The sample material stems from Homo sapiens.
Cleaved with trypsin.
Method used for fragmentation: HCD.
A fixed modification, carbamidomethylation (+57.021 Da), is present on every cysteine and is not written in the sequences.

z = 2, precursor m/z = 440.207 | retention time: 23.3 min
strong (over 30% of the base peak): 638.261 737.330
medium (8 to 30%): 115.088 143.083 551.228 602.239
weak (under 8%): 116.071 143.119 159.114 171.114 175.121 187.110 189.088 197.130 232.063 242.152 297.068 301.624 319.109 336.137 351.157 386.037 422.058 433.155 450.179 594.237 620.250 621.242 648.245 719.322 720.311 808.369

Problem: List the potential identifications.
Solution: AAVSTN(+0.98)CR (prob. 0.99)

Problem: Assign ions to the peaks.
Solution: 175.121 is y1; 450.179 is y3; 551.228 is y4; 638.261 is y5; 737.330 is y6; 808.369 is y7; 143.083 is b2; 242.152 is b3; 433.155 is y3-NH3; 620.250 is y5-H2O; 719.322 is y6-H2O; 720.311 is y6-NH3; 115.088 is a2; 143.119 is int. AV-CO; 159.114 is int. VS-CO; 171.114 is int. AV; 187.110 is int. VS; 189.088 is int. ST

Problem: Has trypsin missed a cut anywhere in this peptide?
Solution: Missed sites: 0.

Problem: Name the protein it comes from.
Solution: Ribonuclease P protein subunit p30 (RPP30, P78346), residues 219 to 226.